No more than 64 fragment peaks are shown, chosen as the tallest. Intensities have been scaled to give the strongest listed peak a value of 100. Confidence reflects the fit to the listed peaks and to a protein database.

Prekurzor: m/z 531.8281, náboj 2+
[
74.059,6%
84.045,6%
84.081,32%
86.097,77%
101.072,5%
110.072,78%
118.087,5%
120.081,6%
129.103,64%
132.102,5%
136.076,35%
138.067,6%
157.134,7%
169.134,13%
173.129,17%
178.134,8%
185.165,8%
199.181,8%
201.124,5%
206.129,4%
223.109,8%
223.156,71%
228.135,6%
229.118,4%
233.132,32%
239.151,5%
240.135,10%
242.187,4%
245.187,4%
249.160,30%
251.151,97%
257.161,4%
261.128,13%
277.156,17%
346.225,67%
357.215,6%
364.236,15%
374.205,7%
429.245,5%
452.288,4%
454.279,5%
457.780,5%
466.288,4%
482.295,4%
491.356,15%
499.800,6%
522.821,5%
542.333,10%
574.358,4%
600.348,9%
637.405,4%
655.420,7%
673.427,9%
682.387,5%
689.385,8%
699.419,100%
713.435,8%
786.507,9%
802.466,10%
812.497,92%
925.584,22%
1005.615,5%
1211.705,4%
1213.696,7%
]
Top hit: HLLPSLRQV (confidence 65%); HLIPSLRQV (confidence 20%); HLLLSPRQV (confidence 10%)
Measured neutral mass: 1061.642 Da
Interpreted peaks, assuming the first: 699.419 -> y(6); 251.151 -> b(2); 812.497 -> y(7); 110.072 -> imm(H); 86.097 -> imm(L/I); 223.156 -> a(2); 346.225 -> b(3)-H2O; 925.584 -> y(8); 173.129 -> SL-CO internal; 364.236 -> b(3); 228.135 -> y(2)-H2O; 84.045 -> imm(Q-NH3); 522.821 -> prec-H2O++; 101.072 -> imm(Q); 118.087 -> y(1); 201.124 -> SL internal; 682.387 -> y(6)-NH3; 454.279 -> PSLR internal; 229.118 -> y(2)-NH3

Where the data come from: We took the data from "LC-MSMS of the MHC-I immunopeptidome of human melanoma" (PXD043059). Sample organism: Homo sapiens. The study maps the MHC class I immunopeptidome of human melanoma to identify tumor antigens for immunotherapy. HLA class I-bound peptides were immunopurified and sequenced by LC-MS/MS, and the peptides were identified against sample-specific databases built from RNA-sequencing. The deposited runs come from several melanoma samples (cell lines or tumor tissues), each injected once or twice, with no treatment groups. Sample conditions: extract: MHC class I immunoprecipitated peptides. The peptides were analyzed without enzymatic digestion. The data come from orbitrap.